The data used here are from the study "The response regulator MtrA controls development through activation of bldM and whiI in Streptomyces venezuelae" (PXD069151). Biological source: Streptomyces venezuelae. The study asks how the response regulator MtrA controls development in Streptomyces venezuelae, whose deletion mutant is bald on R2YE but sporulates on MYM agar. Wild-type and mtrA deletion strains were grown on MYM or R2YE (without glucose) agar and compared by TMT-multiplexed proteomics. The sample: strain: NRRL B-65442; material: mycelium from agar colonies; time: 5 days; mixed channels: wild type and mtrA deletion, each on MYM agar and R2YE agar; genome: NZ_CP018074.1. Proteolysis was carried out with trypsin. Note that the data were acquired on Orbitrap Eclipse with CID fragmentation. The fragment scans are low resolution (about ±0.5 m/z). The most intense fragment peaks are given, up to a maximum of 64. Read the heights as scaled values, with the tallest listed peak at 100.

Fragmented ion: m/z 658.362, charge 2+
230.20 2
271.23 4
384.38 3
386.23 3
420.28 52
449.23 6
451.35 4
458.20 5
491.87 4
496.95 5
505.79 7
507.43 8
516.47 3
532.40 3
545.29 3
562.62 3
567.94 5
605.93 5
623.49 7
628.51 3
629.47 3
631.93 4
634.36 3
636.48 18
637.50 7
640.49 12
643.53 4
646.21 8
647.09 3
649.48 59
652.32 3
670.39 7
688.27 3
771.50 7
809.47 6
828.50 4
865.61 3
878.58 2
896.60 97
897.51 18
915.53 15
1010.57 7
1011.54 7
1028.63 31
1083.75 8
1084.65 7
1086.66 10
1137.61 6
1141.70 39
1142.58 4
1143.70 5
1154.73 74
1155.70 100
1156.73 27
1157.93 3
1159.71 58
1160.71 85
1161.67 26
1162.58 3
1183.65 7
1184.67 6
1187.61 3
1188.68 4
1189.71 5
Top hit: (+304.21)-DSYTGSLLR [99%]
PTMs: a TMTpro tag on the N-terminus | Formula: C51[13C]7H95N13[15N]2O19 | Calculated monoisotopic mass: 1314.7104 Da | Explained intensity: 37% | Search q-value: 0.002 | Observed mass: 1314.709 Da | Specificity: one end was not made by the enzyme | Order not fixed by the main ion series: none
Explained peaks:
- 809.47: y7
- 896.60: y8
- 420.28: b1
- 507.43: b2
- 670.39: b3
- 771.50: b4
- 828.50: b5
- 915.53: b6
- 1028.63: b7
- 1141.70: b8
- 271.23: y2-NH3
- 384.38: y3-NH3
- 628.51: y6-H2O
- 629.47: y6-NH3
- 878.58: y8-H2O
- 652.32: b3-H2O
- 1010.57: b7-H2O
- 649.48: parent-H2O++
- 1142.58: b8 M+1